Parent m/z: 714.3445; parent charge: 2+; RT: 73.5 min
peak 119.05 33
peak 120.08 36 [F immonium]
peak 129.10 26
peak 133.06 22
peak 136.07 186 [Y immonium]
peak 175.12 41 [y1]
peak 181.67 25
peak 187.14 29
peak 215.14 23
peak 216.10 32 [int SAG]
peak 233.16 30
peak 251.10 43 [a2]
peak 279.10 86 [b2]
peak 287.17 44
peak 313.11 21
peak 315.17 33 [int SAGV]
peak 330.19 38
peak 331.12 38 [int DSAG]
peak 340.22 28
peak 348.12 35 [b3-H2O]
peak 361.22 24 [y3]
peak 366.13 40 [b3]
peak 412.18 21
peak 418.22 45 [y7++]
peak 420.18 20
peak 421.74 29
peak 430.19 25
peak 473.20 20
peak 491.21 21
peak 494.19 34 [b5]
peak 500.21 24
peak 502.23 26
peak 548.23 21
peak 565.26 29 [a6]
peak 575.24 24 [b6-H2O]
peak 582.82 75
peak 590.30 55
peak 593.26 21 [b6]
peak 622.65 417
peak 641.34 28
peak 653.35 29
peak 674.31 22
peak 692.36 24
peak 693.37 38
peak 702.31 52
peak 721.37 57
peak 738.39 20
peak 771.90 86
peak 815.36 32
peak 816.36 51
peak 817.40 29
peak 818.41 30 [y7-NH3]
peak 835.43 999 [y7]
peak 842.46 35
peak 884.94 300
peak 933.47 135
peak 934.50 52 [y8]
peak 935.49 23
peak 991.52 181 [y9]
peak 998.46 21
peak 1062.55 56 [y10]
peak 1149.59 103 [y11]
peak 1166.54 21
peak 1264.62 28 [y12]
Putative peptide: YDSAGVPTFESVR (prob. 99%)
Mods: none
Chemical formula: C63H94N16O22
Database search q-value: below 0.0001
Protein match: Phage shock protein A (IM30) (Rv1638A, L7N673)
Residues: 21-33
Stretches of unproven order: P7-E10, S11-V12

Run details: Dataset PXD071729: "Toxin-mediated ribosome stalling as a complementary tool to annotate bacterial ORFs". This one is from Mycobacterium tuberculosis H37Rv. Digestion: trypsin. Analysis was carried out on Orbitrap Eclipse.